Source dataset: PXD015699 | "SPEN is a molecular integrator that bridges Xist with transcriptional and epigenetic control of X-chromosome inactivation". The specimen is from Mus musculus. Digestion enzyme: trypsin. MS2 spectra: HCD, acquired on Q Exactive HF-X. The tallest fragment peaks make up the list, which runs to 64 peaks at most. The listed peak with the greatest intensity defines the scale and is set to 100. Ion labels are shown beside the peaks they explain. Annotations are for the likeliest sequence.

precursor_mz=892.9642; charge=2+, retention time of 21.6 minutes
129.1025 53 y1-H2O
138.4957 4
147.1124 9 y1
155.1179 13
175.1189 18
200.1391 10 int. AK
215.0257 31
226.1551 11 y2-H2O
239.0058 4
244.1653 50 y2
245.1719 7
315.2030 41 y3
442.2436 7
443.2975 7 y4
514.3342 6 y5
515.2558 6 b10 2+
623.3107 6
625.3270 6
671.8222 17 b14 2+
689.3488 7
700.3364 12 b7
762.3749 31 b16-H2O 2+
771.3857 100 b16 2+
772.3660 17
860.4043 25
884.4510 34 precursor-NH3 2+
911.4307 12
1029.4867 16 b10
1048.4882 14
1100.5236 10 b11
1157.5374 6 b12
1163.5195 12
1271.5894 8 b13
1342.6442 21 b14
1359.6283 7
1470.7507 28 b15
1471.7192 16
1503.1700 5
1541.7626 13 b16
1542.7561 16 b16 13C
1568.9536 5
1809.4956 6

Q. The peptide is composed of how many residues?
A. Peptide length = 18 residues.

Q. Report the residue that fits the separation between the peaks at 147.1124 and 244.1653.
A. Measured gap 97.0529 versus residue mass 97.0528: a match to proline (P).

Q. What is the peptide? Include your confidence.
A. RAAGSQESLEAGNAKAPK
Confidence: firm

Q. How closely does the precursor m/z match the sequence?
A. The deviation from the calculated m/z of 892.9661 is -2.1 ppm.

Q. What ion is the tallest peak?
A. At m/z 771.3857: b16 2+, corresponding to the first 16 residues (RAAGSQESLEAGNAKA), charge 2+.

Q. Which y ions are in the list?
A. y1, y2, y3, y4 and y5.